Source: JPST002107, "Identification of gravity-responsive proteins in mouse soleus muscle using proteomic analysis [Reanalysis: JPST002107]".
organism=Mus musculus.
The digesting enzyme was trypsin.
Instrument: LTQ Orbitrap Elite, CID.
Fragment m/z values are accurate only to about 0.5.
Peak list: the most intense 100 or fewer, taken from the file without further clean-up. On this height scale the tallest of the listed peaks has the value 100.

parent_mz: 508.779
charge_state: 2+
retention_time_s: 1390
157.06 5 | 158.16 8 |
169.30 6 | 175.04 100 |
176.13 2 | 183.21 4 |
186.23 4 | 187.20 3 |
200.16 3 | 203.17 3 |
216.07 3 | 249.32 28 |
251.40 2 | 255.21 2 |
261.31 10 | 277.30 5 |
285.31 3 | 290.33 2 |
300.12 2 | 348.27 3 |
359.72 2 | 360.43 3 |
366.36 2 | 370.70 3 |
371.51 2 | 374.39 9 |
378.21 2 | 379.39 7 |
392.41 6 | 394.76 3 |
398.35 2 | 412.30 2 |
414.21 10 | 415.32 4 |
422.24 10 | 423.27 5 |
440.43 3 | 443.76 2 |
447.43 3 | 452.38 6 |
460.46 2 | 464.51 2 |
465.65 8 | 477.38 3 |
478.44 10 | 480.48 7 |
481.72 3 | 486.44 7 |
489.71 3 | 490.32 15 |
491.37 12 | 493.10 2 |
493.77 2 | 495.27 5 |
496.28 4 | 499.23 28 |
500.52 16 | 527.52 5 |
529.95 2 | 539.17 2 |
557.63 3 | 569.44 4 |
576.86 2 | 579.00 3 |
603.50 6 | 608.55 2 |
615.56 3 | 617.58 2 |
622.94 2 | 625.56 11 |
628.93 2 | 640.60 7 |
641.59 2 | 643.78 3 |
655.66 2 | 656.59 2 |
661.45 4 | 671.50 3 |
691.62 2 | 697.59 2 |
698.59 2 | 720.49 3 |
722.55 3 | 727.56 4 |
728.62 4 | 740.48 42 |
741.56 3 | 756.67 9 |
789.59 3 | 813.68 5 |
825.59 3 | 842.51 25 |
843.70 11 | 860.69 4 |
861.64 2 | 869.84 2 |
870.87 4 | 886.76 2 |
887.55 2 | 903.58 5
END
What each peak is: 175.04 y1+, 200.16 a2+, 285.31 b3+, 290.33 y2+, 414.21 b4+, 490.32 y4+, 603.50 y5+, 727.56 b7+, 842.51 b8+, 843.70 b8+ 13C
Best hit: RAGEILSDR, 99%
Mods: none
Elemental formula: C41H73N15O15
Calculated monoisotopic mass: 1015.5411 Da
Bonds covered: 5 of 8
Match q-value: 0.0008
From protein: Nebulin (Neb, A0A571BF58)
Species: Mus musculus
Neutral mass: 1015.543 Da
Order not fixed by the main ion series: R1-G3, L6-S7